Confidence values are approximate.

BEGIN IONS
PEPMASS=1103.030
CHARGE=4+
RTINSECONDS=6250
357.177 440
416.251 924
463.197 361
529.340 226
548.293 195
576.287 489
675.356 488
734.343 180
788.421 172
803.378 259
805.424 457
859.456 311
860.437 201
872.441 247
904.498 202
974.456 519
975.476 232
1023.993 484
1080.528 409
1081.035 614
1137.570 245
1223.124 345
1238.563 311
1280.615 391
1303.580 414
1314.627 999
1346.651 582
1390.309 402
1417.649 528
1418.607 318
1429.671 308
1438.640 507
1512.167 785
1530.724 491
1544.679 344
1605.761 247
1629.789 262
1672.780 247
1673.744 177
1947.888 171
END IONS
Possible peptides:
* IQDYDVSLDKALDELMDGDIIVFQKDDPENDNSELPTAK [probable]
Modified residues: none; Molecular formula: C190H298N46O72S; Calculated monoisotopic mass: 4408.0792 Da; Explained intensity: 46%; Backbone bonds with an ion: 14 of 38; Order taken from the database: I1-D3, Y4-V6, S7-E14, L15-M16, D17-I20, F23-Q24, P28-D31, N32-E34, P36-K39
What each peak is:
y12	1314.627
y4	416.251
y19++ isotope	1081.035
y17++	974.456
y18++	1023.993
b3	357.177
y19++	1080.528
y23++	1280.615
y14	1544.679
y8	859.456
y13	1429.671
b14++	803.378
b14	1605.761
y15	1672.780
y5	529.340
b6	734.343
y17	1947.888

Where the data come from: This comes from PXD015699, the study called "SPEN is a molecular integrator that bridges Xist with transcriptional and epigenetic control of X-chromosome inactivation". Taxon: Mus musculus. Digestion: trypsin. Run on Q Exactive HF-X, fragmented with HCD.